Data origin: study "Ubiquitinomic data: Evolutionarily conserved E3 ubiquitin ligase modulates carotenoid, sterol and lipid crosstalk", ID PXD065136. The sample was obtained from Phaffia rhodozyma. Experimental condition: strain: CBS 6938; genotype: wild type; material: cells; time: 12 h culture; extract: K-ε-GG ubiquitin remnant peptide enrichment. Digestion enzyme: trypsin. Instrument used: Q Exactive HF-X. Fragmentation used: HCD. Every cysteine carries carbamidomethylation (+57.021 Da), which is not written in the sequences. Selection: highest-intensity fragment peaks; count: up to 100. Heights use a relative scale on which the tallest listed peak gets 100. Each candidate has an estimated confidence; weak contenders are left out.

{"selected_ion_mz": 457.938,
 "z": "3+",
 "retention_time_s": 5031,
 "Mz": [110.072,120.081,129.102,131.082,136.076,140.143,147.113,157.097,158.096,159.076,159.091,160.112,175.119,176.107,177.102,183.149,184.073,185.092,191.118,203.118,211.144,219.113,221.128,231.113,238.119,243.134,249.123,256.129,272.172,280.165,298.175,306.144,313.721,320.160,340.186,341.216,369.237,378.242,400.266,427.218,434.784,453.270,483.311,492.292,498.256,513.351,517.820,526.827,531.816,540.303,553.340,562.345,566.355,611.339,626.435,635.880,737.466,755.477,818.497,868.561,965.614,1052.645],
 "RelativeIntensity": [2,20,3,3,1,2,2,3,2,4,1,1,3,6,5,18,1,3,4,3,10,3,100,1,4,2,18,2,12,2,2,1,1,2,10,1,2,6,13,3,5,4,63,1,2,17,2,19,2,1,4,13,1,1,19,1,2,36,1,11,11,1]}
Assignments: F immonium at 120.081; AS-CO internal at 131.082; SP-CO internal at 157.097; AS internal at 159.076; y1 at 175.119; PI-CO internal at 183.149; SP internal at 185.092; FA-CO internal at 191.118; PI internal at 211.144; FA internal at 219.113; a2 at 221.128; b2-H2O at 231.113; ASP-H2O internal at 238.119; IE internal at 243.134; b2 at 249.123; ASP internal at 256.129; y2 at 272.172; SPI-H2O internal at 280.165; SPI internal at 298.175; FAS internal at 306.144; y5²⁺ at 313.721; b3 at 320.160; PIE internal at 340.186; y6-H2O²⁺ at 369.237; y6²⁺ at 378.242; y3 at 400.266; SPIE internal at 427.218; y7²⁺ at 434.784; PIEL internal at 453.270; y8²⁺ at 483.311; y4 at 513.351; y9-H2O²⁺ at 517.820; y9²⁺ at 526.827; y10-H2O²⁺ at 553.340; y10²⁺ at 562.345; PIELL internal at 566.355; y5 at 626.435; y11²⁺ at 635.880; y6-H2O at 737.466; y6 at 755.477; y7 at 868.561; y8 at 965.614; y9 at 1052.645
Peptide matches:
  TFASPIELLKPR 0.99
Modified residues: none
Molecular formula: C64H106N16O17
Intensity explained: 92%
Bonds covered: 11 of 11
Species: Phaffia rhodozyma
Neutral mass: 1370.792 Da
Order not shown by the fragments: none